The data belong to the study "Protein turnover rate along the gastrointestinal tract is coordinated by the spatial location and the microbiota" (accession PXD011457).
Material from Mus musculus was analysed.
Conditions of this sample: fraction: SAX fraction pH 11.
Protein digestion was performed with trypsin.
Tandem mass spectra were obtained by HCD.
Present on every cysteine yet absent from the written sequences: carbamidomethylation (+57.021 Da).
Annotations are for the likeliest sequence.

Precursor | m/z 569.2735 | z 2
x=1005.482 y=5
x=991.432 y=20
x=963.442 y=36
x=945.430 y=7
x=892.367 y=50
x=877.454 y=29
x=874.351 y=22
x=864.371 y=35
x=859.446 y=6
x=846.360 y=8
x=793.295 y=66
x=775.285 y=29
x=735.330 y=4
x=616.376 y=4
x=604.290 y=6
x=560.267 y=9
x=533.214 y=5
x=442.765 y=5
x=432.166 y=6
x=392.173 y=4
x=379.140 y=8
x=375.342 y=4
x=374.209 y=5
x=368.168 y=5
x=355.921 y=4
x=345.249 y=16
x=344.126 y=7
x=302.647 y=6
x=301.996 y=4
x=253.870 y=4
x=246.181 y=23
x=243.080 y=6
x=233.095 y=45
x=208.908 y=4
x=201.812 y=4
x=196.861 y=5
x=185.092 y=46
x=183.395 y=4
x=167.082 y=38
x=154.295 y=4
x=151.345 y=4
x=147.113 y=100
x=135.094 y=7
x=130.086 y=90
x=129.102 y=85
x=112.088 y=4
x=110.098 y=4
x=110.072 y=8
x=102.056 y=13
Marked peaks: 147.113 is y1 | 246.181 is y2 | 345.249 is y3 | 616.376 is y5 | 877.454 is y7 | 793.295 is b6 | 892.367 is b7 | 991.432 is b8 | 129.102 is y1-H2O | 130.086 is y1-NH3 | 859.446 is y7-H2O | 243.080 is b2-H2O | 344.126 is b3-H2O | 775.285 is b6-H2O | 874.351 is b7-H2O | 102.056 is a1 | 233.095 is a2 | 864.371 is a7 | 963.442 is a8 | 560.267 is precursor-H2O^2 | 432.166 is int CRD | 533.214 is int TCRD | 112.088 is imm. R-NH3
What it could be:
1. EMTCRDVVK (almost certain, 99%)
Molecular formula: C45H80N14O16S2
Precursor error: +0.6 ppm
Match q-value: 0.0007
Taxon: Mus musculus
Stretches of unproven order: E1-M2, T3-C4, R5-D6